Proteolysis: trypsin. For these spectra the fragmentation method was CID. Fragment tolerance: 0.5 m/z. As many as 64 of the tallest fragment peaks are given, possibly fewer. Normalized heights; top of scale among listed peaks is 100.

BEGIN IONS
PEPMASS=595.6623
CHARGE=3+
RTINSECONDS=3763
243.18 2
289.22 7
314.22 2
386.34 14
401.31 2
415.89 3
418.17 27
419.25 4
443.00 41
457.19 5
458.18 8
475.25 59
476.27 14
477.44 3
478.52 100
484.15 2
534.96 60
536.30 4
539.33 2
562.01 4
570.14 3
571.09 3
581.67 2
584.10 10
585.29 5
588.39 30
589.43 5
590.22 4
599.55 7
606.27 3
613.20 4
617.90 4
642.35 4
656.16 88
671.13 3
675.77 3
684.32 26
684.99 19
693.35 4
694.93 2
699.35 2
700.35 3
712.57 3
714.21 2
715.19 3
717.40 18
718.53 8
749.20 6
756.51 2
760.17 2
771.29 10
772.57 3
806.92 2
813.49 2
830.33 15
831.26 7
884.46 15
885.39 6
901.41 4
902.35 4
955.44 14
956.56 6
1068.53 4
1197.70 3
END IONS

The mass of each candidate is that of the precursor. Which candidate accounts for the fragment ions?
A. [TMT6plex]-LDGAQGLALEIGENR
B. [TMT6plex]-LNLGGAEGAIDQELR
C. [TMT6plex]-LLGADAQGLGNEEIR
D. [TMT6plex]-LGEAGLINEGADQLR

Final answer: A, [TMT6plex]-LDGAQGLALEIGENR. Matching b and y ions: 16 for A, 5 for B, 7 for C and 3 for D.

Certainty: 99%
Assigned peaks: 289.22 (y2); 386.34 (b6 2+); 415.89 (y7 2+); 418.17 (y3); 419.25 (y3 isotope); 443.00 (b7 2+); 457.19 (y4-H2O); 458.18 (b2 or y4-NH3); 475.25 (y4); 476.27 (y4 isotope); 478.52 (b8 2+); 534.96 (b9 2+); 536.30 (y10 2+); 588.39 (y5); 589.43 (y5 isotope); 656.16 (b11 2+); 684.32 (b12 2+); 699.35 (y6-H2O); 714.21 (b5); 717.40 (y6); 718.53 (y6 isotope); 771.29 (b6); 830.33 (y7); 831.26 (y7 isotope); 884.46 (b7); 885.39 (b7 isotope); 901.41 (y8); 955.44 (b8); 956.56 (b8 isotope); 1068.53 (b9); 1197.70 (b10)